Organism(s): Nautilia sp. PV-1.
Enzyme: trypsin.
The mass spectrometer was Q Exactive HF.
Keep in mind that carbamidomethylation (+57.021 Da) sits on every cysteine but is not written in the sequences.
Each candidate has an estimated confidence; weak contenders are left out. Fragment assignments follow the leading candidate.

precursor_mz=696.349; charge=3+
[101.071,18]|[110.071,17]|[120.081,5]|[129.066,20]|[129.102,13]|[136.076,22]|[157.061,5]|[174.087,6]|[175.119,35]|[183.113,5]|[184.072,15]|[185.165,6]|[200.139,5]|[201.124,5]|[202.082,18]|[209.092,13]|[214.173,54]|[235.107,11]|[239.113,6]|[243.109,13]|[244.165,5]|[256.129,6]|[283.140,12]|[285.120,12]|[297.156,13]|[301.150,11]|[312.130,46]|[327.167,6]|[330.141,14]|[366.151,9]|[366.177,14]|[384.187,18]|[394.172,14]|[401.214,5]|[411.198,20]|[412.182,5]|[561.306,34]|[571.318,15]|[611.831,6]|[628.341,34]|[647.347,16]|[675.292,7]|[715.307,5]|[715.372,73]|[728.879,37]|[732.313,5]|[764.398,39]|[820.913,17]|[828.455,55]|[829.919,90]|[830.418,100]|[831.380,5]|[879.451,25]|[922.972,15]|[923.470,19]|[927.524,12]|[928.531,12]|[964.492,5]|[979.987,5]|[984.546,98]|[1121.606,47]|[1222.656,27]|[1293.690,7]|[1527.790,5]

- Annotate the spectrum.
  m/z 175.119: y1 +R
m/z 571.318: y5
m/z 628.341: y6 +G
m/z 715.372: y7 +S
m/z 828.455: y8 +L
m/z 927.524: y9 +V
m/z 984.546: y10 +G
m/z 1121.606: y11 +H
m/z 561.306: y11^2+
m/z 1222.656: y12 +T
m/z 611.831: y12^2+
m/z 1293.690: y13 +A
m/z 647.347: y13^2+
m/z 728.879: y14^2+ +Y
m/z 1527.790: y15 +A
m/z 764.398: y15^2+
m/z 829.919: y16^2+ +M
m/z 879.451: y17^2+ +V
m/z 922.972: y18^2+ +S
m/z 979.987: y19^2+ +N
m/z 129.066: b2 +GA
m/z 243.109: b3 +N
m/z 330.141: b4 +S
m/z 820.913: y16-18^2+
m/z 312.130: b4-18
m/z 411.198: b5-18
m/z 412.182: b5-17
m/z 101.071: a2
m/z 174.087: internal NS-28
m/z 183.113: internal LS-18
m/z 184.072: internal NS-18
m/z 201.124: internal LS
m/z 202.082: internal NS
m/z 235.107: internal AY
m/z 239.113: internal TH
m/z 283.140: internal NSV-18
m/z 301.150: internal NSV
m/z 366.151: internal MAY
m/z 110.071: immonium H
m/z 136.076: immonium Y
m/z 830.418: y16^2+ isotope
m/z 923.470: y18^2+ isotope
m/z 928.531: y9 isotope

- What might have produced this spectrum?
  GANSVMAYATHGVLSGPALDR [0.99]

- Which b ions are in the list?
  b2, b3 and b4.

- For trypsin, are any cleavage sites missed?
  Missed cleavages: none.

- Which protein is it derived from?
  Ribose-phosphate pyrophosphokinase (prs, B9L802, Nautilia profundicola), residues 237 to 257.

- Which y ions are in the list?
  y1, y5, y6, y7, y8, y9, y10, y11, y12, y13, y14, y15, y16, y17, y18 and y19.